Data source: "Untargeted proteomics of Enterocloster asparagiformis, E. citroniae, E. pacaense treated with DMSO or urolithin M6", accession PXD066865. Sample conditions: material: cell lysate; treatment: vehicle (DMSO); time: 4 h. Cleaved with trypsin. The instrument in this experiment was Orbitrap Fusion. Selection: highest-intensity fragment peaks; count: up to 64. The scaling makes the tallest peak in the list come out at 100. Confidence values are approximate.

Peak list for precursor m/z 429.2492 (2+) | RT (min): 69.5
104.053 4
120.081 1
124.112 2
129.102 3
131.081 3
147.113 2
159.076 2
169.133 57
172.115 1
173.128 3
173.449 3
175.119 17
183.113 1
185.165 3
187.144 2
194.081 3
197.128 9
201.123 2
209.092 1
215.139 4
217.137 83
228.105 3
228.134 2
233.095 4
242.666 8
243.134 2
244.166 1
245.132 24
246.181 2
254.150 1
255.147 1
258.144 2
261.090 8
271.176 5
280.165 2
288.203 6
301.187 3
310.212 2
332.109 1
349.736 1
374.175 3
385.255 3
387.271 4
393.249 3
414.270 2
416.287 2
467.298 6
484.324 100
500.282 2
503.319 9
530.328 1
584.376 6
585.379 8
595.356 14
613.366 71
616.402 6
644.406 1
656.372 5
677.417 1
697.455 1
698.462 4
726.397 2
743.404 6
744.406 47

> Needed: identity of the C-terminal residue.
Arginine [R].

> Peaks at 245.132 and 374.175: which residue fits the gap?
Here the gap is 129.043, a match for glutamate (E) with its residue mass of 129.043.

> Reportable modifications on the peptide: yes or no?
Nope.

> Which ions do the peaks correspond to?
y4 484.324
a2 217.137
y5 613.366
int. PV-28 169.133
y6 744.406
b2 245.132
y1 175.119
y5-18 595.356
int. PV 197.128
int. ME 261.090
y4^2+ 242.666
y2 288.203
y4-17 467.298
y2-17 271.176
y3 387.271
int. ME-28 233.095
imm(M) 104.053
b3 374.175
y6-18 726.397
int. PVI 310.212

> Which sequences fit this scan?
1. IMEPVIR (firm, 99%)
Probably mixed in: ISGVDLPR, charge 2, m/z 428.75; its peaks: b2 201.123, b3 258.144, y3 385.255, y4 500.282, y6 656.372, y7 743.404